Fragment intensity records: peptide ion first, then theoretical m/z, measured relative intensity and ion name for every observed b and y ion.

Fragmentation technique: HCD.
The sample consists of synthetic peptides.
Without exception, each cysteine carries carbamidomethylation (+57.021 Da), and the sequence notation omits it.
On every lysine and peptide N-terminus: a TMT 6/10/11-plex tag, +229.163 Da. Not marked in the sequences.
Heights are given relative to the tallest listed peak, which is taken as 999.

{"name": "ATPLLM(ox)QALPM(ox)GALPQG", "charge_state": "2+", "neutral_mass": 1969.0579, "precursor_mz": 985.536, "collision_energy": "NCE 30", "peakList": {"204.098": [90, "y2"], "301.151": [999, "y3"], "402.255": [80, "b2"], "414.235": [100, "y4"], "612.392": [50, "b4"], "725.476": [90, "b5"], "786.381": [190, "y8"], "872.511": [50, "b6"], "1000.570": [50, "b7"], "1071.607": [240, "b8"], "1184.691": [739, "b9"], "1428.779": [20, "b11"], "1556.838": [50, "b13"], "1669.922": [70, "b14"]}}

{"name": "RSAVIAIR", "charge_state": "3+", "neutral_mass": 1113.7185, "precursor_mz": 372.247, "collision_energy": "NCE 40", "peakList": {"175.119": [999, "y1"], "193.639": [220, "b1++"], "236.666": [10, "y4++"], "237.155": [110, "b2++"], "272.674": [160, "b3++"], "288.203": [130, "y2"], "321.719": [80, "y6++"], "322.208": [230, "b4++"], "359.240": [410, "y3"], "378.750": [190, "b5++"], "386.271": [30, "b1"], "472.324": [320, "y4"], "544.340": [70, "b3"], "571.393": [80, "y5"], "642.430": [80, "y6"], "643.409": [210, "b4"], "729.462": [110, "y7"], "756.493": [70, "b5"], "827.530": [20, "b6"]}}

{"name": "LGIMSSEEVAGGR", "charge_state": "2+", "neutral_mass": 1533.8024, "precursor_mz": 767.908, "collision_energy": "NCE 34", "peakList": {"175.119": [340, "y1"], "232.140": [50, "y2"], "289.162": [140, "y3"], "343.254": [999, "b1"], "360.199": [210, "y4"], "400.276": [599, "b2"], "459.267": [599, "y5"], "513.360": [679, "b3"], "588.310": [440, "y6"], "644.400": [390, "b4"], "717.353": [80, "y7"], "731.432": [220, "b5"], "804.385": [160, "y8"], "818.464": [120, "b6"], "891.417": [330, "y9"], "947.507": [280, "b7"], "1022.457": [480, "y10"], "1076.550": [529, "b8"], "1135.541": [130, "y11"], "1175.618": [200, "b9"], "1192.563": [779, "y12"], "1246.655": [130, "b10"], "1303.677": [50, "b11"], "1360.698": [130, "b12"]}}

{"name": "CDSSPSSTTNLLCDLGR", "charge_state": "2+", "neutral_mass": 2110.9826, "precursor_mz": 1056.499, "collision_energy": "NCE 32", "peakList": {"175.119": [158, "y1"], "232.140": [105, "y2"], "345.224": [999, "y3"], "390.201": [263, "b1"], "460.251": [105, "y4"], "505.228": [894, "b2"], "592.260": [263, "b3"], "620.282": [158, "y5"], "679.292": [579, "b4"], "733.366": [105, "y6"], "846.450": [53, "y7"], "863.377": [105, "b6"], "950.409": [53, "b7"], "1379.631": [53, "b11"], "1433.705": [158, "y13"], "1607.769": [105, "y15"]}}

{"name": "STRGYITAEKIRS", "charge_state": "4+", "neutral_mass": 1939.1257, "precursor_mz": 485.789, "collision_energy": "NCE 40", "peakList": {"106.050": [91, "y1"], "262.151": [65, "y2"], "287.679": [285, "b3++"], "316.190": [78, "b4++"], "317.202": [130, "b1"], "366.750": [169, "y4++"], "397.722": [156, "b5++"], "418.250": [104, "b2"], "454.264": [221, "b6++"], "466.790": [221, "y6++"], "504.787": [234, "b7++"], "508.302": [143, "y11+++"], "517.314": [999, "y7++"], "522.640": [753, "b10+++"], "540.306": [298, "b8++"], "541.984": [117, "y12+++"], "560.335": [350, "b11+++"], "573.856": [311, "y8++"], "574.351": [246, "b3"], "604.827": [311, "b9++"], "655.388": [104, "y9++"], "683.898": [260, "y10++"]}}

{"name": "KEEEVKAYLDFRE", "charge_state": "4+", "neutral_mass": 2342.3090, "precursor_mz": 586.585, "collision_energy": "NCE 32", "peakList": {"148.060": [10, "y1"], "294.218": [10, "b1++"], "358.739": [30, "b2++"], "423.260": [30, "b3++"], "451.230": [490, "y3"], "477.632": [20, "b6+++"], "487.782": [30, "b4++"], "501.311": [30, "b7+++"], "555.666": [50, "b8+++"], "587.428": [270, "b1"], "593.360": [40, "b9+++"], "631.703": [999, "b10+++"], "680.726": [20, "b11+++"], "685.388": [10, "y9++"]}}

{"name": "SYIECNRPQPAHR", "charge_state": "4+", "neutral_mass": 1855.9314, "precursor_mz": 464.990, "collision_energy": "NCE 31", "peakList": {"175.119": [150, "y1"], "240.638": [40, "y4++"], "312.178": [50, "y2"], "317.202": [130, "b1"], "379.189": [10, "y9+++"], "383.215": [40, "y3"], "431.244": [30, "y7++"], "459.898": [70, "y11+++"], "480.268": [999, "y4"], "488.265": [170, "y8++"], "568.281": [509, "y9++"], "576.787": [30, "b7++"], "593.350": [280, "b3"], "608.326": [210, "y5"], "632.802": [549, "y10++"], "689.344": [110, "y11++"], "705.379": [70, "y6"], "722.392": [70, "b4"]}}

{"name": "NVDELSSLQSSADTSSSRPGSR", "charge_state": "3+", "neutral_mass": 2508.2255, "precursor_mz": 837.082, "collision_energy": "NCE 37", "peakList": {"175.119": [320, "y1"], "330.183": [40, "y6++"], "344.213": [160, "b1"], "416.225": [360, "y4"], "417.215": [120, "y8++"], "443.282": [80, "b2"], "467.739": [999, "y9++"], "558.308": [320, "b3"], "560.771": [40, "y11++"], "659.358": [80, "y6"], "687.351": [440, "b4"], "768.374": [40, "y15++"], "800.435": [320, "b5"], "887.467": [160, "b6"], "911.948": [80, "y18++"], "934.470": [200, "y9"], "974.499": [280, "b7"], "976.469": [240, "y19++"], "1033.983": [160, "y20++"], "1087.583": [120, "b8"], "1168.064": [200, "b21++"], "1215.642": [80, "b9"], "1294.598": [40, "y13"]}}

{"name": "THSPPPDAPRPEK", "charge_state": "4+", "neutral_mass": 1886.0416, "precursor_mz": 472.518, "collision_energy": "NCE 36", "peakList": {"234.642": [190, "b2++"], "278.158": [170, "b3++"], "301.689": [20, "y3++"], "326.684": [140, "b4++"], "331.218": [120, "b1"], "376.276": [60, "y1"], "380.219": [70, "y8+++"], "412.570": [260, "y9+++"], "428.266": [60, "y5++"], "444.921": [60, "y10+++"], "463.785": [669, "y6++"], "468.277": [320, "b2"], "521.298": [140, "y7++"], "555.309": [280, "b3"], "569.825": [999, "y8++"], "602.371": [140, "y3"], "618.351": [969, "y9++"], "666.877": [230, "y10++"], "710.393": [20, "y11++"], "855.525": [10, "y5"], "926.562": [10, "y6"], "1138.642": [30, "y8"], "1235.695": [10, "y9"]}}

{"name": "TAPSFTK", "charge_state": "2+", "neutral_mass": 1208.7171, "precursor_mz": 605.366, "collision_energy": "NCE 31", "peakList": {"331.218": [340, "b1"], "376.276": [200, "y1"], "402.255": [729, "b2"], "404.742": [50, "y5++"], "440.260": [30, "y6++"], "477.323": [130, "y2"], "586.340": [40, "b4"], "624.392": [40, "y3"], "711.424": [90, "y4"], "733.408": [80, "b5"], "808.477": [999, "y5"], "834.456": [40, "b6"], "879.514": [330, "y6"]}}

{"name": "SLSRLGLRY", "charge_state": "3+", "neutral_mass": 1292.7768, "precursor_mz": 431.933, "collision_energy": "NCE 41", "peakList": {"182.081": [170, "y1"], "317.202": [999, "b1"], "337.213": [350, "b4++"], "338.182": [150, "y2"], "393.755": [60, "b5++"], "422.266": [519, "b6++"], "430.286": [789, "b2"], "478.808": [260, "b7++"], "508.288": [899, "y4"], "517.318": [539, "b3"], "621.372": [519, "y5"]}}

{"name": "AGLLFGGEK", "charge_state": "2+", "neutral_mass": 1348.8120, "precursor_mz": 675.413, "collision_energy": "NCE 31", "peakList": {"301.207": [360, "b1"], "358.229": [230, "b2"], "376.276": [579, "y1"], "471.313": [749, "b3"], "505.318": [80, "y2"], "562.340": [160, "y3"], "584.397": [889, "b4"], "619.361": [709, "y4"], "731.465": [500, "b5"], "766.430": [999, "y5"], "788.487": [120, "b6"], "845.508": [80, "b7"], "879.514": [589, "y6"], "974.551": [320, "b8"], "1049.619": [430, "y8"]}}

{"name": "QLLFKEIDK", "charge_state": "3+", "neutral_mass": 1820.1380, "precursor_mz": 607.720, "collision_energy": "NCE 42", "peakList": {"120.081": [190, "imm(F)"], "358.229": [769, "b1"], "376.276": [999, "y1"], "471.313": [490, "b2"], "491.303": [250, "y2"], "544.865": [110, "b5++"], "545.847": [100, "y5++"], "584.397": [410, "b3"], "604.387": [210, "y3"], "609.387": [210, "b6++"], "619.381": [190, "y6++"], "665.929": [80, "b7++"], "675.924": [180, "y7++"], "723.442": [240, "b8++"], "731.465": [160, "b4"], "732.466": [420, "y8++"], "733.429": [270, "y4"], "1090.687": [50, "y5"], "1237.756": [30, "y6"], "1350.840": [20, "y7"]}}